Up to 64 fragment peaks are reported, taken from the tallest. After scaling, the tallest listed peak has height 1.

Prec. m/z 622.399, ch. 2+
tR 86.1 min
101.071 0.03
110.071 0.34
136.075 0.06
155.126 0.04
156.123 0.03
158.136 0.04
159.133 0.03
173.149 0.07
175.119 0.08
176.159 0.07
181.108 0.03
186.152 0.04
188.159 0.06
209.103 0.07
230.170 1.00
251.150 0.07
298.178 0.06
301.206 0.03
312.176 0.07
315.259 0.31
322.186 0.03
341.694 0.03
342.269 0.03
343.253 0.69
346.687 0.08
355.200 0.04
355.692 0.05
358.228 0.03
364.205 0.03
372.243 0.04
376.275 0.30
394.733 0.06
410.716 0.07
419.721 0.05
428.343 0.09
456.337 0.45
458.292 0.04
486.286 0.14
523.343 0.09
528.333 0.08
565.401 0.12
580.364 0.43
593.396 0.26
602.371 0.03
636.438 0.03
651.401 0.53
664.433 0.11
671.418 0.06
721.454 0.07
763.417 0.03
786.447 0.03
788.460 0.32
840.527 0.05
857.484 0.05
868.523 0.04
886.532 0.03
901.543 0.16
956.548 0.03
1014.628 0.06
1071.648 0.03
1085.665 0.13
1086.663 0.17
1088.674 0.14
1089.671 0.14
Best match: [TMT6plex]-LLHAGFK[TMT6plex]
P(correct): 0.80
Competing matches: [TMT6plex]-ILHAGFK[TMT6plex] (confidence 0.20)
The I/L forms fit the peaks equally well.
Identified fragments, taking the likeliest candidate:
376.275: y1 +K[TMT6plex]
523.343: y2 +F
580.364: y3 +G
651.401: y4 +A
788.460: y5 +H
394.733: y5++
901.543: y6 +L
343.253: b1 +[TMT6plex]-L
456.337: b2 +L
593.396: b3 +H
664.433: b4 +A
721.454: b5 +G
868.523: b6 +F
315.259: a1
428.343: a2
565.401: a3
636.438: a4
840.527: a6
181.108: internal-HA-CO
209.103: internal-HA
251.150: internal-LH
322.186: internal-LHA
110.071: H immonium
230.170: tag ion

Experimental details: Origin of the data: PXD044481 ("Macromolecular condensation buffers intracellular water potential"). Biological source: Mus musculus. Experimental condition: material: primary lung fibroblasts; tmt channels: control, hypoosmotic, hyperosmotic, low temperature, high temperature (duplicates) mixed in one run. Enzymatic digestion was performed using trypsin. Acquisition: HCD on Q Exactive.